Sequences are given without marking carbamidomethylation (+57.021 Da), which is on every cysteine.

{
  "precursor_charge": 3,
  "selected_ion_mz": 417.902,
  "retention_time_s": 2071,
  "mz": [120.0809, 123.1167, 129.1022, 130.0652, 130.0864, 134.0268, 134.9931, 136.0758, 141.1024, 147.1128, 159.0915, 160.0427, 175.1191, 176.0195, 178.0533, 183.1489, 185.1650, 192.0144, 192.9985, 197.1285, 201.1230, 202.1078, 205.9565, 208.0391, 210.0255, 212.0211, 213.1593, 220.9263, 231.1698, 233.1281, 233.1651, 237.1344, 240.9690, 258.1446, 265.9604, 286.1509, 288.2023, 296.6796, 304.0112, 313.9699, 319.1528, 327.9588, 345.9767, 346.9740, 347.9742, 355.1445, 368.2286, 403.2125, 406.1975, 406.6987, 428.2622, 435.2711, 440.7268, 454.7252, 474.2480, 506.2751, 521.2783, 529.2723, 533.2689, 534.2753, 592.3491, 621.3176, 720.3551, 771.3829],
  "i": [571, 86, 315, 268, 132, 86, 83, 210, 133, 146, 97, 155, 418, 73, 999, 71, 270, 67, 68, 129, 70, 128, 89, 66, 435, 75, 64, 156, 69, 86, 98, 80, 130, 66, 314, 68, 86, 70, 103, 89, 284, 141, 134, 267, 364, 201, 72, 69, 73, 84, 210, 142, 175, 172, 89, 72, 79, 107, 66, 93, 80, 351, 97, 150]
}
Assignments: 231.1698 is y2 +VL; 368.2286 is y3 +H; 521.2783 is y8++; 771.3829 is b6; 213.1593 is y2-H2O; 183.1489 is a2; 136.0758 is imm Y
Matches: {"IPPYHYIHVL": "tentative"}

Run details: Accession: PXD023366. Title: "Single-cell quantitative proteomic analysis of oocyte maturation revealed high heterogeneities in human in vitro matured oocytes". Species of origin: Homo sapiens. Recorded for this sample: material: oocyte (single cell); time: germinal vesicle stage; treatment: none (immature). Proteolysis: trypsin. For these measurements the instrument was Q Exactive HF and fragmentation was done by HCD.